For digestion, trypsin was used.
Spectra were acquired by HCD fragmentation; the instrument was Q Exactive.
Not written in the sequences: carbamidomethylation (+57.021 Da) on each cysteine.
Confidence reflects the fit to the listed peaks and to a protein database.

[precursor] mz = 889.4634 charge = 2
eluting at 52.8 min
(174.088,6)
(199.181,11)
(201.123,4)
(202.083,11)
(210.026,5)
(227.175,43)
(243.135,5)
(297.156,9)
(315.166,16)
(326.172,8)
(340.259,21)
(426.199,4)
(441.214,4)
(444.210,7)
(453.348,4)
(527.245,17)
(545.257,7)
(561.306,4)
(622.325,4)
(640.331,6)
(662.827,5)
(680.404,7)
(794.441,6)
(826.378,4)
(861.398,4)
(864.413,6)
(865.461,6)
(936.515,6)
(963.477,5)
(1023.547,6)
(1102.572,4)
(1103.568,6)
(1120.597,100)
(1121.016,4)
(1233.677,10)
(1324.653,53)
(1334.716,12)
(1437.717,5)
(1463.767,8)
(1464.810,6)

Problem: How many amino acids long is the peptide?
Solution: 17 residues in total.

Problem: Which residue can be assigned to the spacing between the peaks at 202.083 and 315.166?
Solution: The gap comes to 113.083. The residue that fits is leucine or isoleucine (L/I), residue mass 113.084.

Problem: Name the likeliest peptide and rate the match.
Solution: NSLETLPSAANYGSLLK (prob. 90%)

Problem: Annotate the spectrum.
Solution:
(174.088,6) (a(2))
(199.181,11) (int(LL-28))
(201.123,4) (int(SL))
(202.083,11) (b(2))
(210.026,5) (?)
(227.175,43) (int(LL))
(243.135,5) (int(LE))
(297.156,9) (b(3)-18)
(315.166,16) (b(3))
(326.172,8) (?)
(340.259,21) (?)
(426.199,4) (b(4)-18)
(441.214,4) (?)
(444.210,7) (b(4))
(453.348,4) (?)
(527.245,17) (b(5)-18)
(545.257,7) (b(5))
(561.306,4) (?)
(622.325,4) (?)
(640.331,6) (b(6)-18)
(662.827,5) (?)
(680.404,7) (y(6))
(794.441,6) (y(7))
(826.378,4) (?)
(861.398,4) (?)
(864.413,6) (?)
(865.461,6) (y(8))
(936.515,6) (y(9))
(963.477,5) (?)
(1023.547,6) (y(10))
(1102.572,4) (y(11)-18)
(1103.568,6) (y(11)-17)
(1120.597,100) (y(11))
(1121.016,4) (?)
(1233.677,10) (y(12))
(1324.653,53) (?)
(1334.716,12) (y(13))
(1437.717,5) (?)
(1463.767,8) (y(14))
(1464.810,6) (?)

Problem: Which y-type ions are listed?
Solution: y6, y7, y8, y9, y10, y11, y12, y13 and y14.

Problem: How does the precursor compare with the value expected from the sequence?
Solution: That is an error of -7.6 ppm, since the calculated m/z is 889.4702.

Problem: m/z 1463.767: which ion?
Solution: The peak at m/z 1463.767 belongs to y(14), i.e. the last 14 residues (ETLPSAANYGSLLK), charge 1+.

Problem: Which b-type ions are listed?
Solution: b2, b3, b4 and b5.